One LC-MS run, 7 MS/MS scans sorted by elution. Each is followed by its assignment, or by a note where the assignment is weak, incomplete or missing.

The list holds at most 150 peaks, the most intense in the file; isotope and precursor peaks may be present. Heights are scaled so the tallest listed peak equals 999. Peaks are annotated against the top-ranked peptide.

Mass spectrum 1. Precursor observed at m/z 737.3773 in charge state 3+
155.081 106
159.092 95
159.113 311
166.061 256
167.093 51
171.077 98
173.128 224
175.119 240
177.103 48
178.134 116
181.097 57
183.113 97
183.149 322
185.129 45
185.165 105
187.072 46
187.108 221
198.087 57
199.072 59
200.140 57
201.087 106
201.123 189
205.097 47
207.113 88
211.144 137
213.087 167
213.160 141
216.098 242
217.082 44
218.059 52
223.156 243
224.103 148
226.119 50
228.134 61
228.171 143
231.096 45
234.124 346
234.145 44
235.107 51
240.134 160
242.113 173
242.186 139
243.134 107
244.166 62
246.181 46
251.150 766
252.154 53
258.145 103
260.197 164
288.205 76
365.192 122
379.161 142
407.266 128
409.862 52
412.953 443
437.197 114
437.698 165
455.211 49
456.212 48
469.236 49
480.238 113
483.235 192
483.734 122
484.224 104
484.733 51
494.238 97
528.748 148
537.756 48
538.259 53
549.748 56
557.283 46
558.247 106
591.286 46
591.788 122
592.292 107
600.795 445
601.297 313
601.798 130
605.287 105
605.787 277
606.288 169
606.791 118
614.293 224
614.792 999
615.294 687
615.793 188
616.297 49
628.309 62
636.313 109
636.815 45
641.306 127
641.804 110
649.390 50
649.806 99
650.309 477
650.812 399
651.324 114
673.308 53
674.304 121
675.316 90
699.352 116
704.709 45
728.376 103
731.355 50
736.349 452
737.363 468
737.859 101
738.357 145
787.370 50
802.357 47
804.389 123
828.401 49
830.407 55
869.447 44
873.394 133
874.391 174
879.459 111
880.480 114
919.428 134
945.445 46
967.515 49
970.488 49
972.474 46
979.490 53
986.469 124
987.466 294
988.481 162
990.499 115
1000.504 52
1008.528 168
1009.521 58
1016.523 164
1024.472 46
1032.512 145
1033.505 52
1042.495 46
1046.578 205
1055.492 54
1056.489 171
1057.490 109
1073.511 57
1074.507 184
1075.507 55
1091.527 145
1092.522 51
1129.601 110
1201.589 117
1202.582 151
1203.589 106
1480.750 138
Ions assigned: 260.197: y2; 407.266: y3; 649.390: y5; 1008.528: y8; 1480.750: y13; 979.490: y17^2; 251.150: b2; 365.192: b3; 728.376: b6; 600.795: b11^2; 242.186: y2-18; 990.499: y8-18; 970.488: y17-18^2; 1055.492: b10-17; 828.401: b15-17^2; 223.156: a2; 252.154: b2 iso1; 601.297: b11^2 iso1; 601.798: b11^2 iso2; 1056.489: b10-17 iso1; 1057.490: b10-17 iso2
Assignment: LHNTYVGASEKETELEFLK picked at isotope +2
Probability correct: 0.80
Other possibilities: none of these [0.20]

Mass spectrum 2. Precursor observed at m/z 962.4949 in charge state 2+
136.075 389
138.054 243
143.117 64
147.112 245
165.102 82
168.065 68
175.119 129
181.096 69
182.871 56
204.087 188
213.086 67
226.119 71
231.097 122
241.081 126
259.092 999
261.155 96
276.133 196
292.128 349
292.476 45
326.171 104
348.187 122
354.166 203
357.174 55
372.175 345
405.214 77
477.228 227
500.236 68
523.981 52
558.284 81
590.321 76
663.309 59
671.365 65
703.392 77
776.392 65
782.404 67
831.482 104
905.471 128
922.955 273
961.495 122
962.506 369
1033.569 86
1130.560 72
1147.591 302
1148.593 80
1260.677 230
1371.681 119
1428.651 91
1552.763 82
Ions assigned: 147.112: y1; 261.155: y2; 348.187: y3; 477.228: y4; 590.321: y5; 703.392: y6; 831.482: y7; 1147.591: y10; 1260.677: y11; 259.092: b2; 372.175: b3; 776.392: b6; 1130.560: y10-17; 241.081: b2-18; 354.166: b3-18; 231.097: a2; 292.128: internal-YQ; 405.214: internal-IYQ; 136.075: imm(Y); 1148.593: y10 iso1
Assignment: EEIYQLNSDKIIESNK picked at isotope +1
Probability correct: 0.99

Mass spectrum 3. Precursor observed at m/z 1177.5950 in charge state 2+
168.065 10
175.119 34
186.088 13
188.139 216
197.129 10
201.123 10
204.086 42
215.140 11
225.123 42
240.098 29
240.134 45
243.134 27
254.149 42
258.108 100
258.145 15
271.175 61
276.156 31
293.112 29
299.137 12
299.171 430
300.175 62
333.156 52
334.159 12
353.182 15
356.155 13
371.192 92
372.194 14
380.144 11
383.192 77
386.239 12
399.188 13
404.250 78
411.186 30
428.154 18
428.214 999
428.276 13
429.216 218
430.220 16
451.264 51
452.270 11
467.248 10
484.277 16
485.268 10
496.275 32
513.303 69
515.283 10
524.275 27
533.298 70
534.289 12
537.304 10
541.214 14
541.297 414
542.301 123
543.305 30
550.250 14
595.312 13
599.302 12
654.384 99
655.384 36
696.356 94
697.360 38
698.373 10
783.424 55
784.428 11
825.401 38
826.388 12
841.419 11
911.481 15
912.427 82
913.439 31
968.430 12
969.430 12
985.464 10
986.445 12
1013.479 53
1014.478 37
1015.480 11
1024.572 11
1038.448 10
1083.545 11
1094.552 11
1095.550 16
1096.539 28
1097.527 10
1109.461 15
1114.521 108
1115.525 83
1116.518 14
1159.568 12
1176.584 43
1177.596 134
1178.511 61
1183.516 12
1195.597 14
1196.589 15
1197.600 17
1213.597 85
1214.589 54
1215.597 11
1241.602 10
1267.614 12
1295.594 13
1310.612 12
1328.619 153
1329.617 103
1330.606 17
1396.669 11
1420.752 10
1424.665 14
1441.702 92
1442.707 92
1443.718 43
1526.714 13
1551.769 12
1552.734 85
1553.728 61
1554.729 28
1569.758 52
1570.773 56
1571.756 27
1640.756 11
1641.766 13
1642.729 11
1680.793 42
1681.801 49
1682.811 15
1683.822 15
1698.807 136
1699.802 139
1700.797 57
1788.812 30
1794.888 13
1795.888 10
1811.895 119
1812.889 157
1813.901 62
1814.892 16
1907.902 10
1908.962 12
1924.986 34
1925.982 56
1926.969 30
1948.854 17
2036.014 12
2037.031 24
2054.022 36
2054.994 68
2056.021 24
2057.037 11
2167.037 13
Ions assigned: none made
Assignment: unknown

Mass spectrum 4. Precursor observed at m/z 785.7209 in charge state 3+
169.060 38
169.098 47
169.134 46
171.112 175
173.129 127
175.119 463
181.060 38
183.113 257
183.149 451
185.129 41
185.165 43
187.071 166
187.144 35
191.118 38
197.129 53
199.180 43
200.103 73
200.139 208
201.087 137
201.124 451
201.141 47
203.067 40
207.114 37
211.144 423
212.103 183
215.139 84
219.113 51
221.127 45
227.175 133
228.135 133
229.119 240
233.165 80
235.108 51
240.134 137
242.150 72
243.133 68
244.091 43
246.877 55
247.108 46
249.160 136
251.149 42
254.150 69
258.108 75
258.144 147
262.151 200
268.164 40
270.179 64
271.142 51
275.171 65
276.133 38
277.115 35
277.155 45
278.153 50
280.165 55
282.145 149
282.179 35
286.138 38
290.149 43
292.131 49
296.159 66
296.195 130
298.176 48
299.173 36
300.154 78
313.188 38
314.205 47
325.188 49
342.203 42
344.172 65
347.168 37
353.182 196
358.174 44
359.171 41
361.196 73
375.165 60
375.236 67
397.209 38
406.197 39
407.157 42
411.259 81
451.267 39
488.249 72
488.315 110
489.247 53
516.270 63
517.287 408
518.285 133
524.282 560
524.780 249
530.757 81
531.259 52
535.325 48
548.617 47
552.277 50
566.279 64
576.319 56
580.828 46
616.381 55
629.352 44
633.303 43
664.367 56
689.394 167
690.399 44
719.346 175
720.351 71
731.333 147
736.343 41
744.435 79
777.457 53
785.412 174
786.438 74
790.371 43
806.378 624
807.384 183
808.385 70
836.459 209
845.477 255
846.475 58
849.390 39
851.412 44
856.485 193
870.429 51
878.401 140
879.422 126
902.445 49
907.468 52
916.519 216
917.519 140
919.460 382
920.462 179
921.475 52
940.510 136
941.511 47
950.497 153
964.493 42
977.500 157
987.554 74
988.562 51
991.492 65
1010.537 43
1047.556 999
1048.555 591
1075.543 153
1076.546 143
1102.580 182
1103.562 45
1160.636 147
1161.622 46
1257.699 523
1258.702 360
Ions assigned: 175.119: y1; 361.196: y2; 517.287: y4; 719.346: y6; 806.378: y7; 919.460: y8; 1075.543: y10; 212.103: b2; 375.165: b3; 488.249: b4; 731.333: b6; 878.401: b7; 991.492: b8; 344.172: y2-17; 347.168: a3; 258.108: internal-AEG; 270.179: internal-GVL; 286.138: internal-EGV; 720.351: y6 iso1; 807.384: y7 iso1; 808.385: y7 iso2; 920.462: y8 iso1; 1076.546: y10 iso1
Assignment: NPYLQDFLSAEGVLSSDGVWR picked at isotope +2
Probability correct: 0.99

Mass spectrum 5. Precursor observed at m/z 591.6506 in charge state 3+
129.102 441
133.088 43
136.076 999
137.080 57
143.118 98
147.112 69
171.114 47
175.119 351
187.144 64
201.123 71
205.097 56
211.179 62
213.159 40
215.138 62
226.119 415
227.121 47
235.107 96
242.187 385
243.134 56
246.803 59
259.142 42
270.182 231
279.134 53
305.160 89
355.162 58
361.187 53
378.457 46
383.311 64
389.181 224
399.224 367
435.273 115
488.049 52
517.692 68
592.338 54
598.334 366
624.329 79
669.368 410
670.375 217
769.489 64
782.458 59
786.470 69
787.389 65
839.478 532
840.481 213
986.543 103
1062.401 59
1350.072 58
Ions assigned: 175.119: y1; 435.273: y3; 598.334: y4; 669.368: y5; 782.458: y6; 839.478: y7; 986.543: y8; 270.182: b2; 399.224: b3; 624.329: b5; 787.389: b6; 305.160: y2-17; 129.102: a1; 242.187: a2; 143.118: internal-GL-28; 171.114: internal-GL; 205.097: internal-FG; 215.138: internal-IE-28; 226.119: internal-PQ; 235.107: internal-AY; 243.134: internal-IE; 355.162: internal-EPQ; 389.181: internal-PQY; 136.076: imm(Y); 137.080: imm(Y) iso1; 227.121: internal-PQ iso1; 670.375: y5 iso1; 840.481: y7 iso1
Assignment: [Carbamidomethyl]-VIEPQYFGLAYLFR
Probability correct: 0.70
Other possibilities: none of these [0.30]

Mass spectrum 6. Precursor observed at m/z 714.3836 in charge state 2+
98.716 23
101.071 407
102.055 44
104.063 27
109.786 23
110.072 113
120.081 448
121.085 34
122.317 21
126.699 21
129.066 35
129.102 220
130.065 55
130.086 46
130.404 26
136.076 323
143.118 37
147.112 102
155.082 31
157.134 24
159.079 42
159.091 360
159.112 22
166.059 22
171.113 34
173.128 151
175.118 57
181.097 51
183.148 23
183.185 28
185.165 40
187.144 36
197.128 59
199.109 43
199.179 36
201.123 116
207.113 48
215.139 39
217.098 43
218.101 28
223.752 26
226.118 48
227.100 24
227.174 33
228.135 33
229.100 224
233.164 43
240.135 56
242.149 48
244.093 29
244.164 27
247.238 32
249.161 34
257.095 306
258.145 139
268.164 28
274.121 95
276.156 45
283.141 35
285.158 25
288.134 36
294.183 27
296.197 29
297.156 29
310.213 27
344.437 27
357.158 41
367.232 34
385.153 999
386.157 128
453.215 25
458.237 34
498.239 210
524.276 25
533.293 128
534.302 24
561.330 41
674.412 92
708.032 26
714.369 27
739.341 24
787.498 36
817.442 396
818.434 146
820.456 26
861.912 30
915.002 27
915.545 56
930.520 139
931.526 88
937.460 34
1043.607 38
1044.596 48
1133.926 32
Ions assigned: 147.112: y1; 276.156: y2; 533.293: y5; 817.442: y8; 930.520: y9; 1043.607: y10; 257.095: b2; 385.153: b3; 498.239: b4; 129.102: y1-18; 130.086: y1-17; 258.145: y2-18; 229.100: a2; 357.158: a3; 285.158: internal-LGN; 101.071: imm(Q); 102.055: imm(E); 386.157: b3 iso1; 931.526: y9 iso1
Assignment: C[Pyro-carbamidomethyl]LQLLGNLGSLEK
Probability correct: 0.75
Other possibilities: none of these [0.25]

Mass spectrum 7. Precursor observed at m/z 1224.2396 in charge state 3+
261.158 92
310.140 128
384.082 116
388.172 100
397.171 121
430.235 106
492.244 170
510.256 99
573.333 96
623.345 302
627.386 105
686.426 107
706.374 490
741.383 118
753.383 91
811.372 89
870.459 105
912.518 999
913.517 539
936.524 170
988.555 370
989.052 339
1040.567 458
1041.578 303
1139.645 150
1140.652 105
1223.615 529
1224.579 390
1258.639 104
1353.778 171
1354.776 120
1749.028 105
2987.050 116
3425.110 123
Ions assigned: 573.333: y5; 686.426: y6; 912.518: y8; 1040.567: y9; 1139.645: y10; 1353.778: y12; 988.555: y18^2; 310.140: internal-PPD; 397.171: internal-PPDS; 510.256: internal-PPDSL; 623.345: internal-PPDSLI; 913.517: y8 iso1; 989.052: y18^2 iso1; 1041.578: y9 iso1; 1140.652: y10 iso1; 1354.776: y12 iso1
Assignment: NTDDDDDDC[Carbamidomethyl]GTIDELPPDSLITLVQPELPTLSR picked at isotope +1
Probability correct: 0.55
Other possibilities: none of these [0.45]

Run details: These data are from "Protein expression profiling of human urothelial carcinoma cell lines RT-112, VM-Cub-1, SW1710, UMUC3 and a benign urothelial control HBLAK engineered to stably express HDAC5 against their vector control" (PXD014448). Organism(s): Homo sapiens. Sample conditions: strain: SW1710; material: cultured cells; genotype: empty vector control; health: urothelial carcinoma; medium: DMEM GlutaMAX with 10% fetal calf serum. Digest: trypsin. Note that the data were acquired on Q Exactive with HCD fragmentation.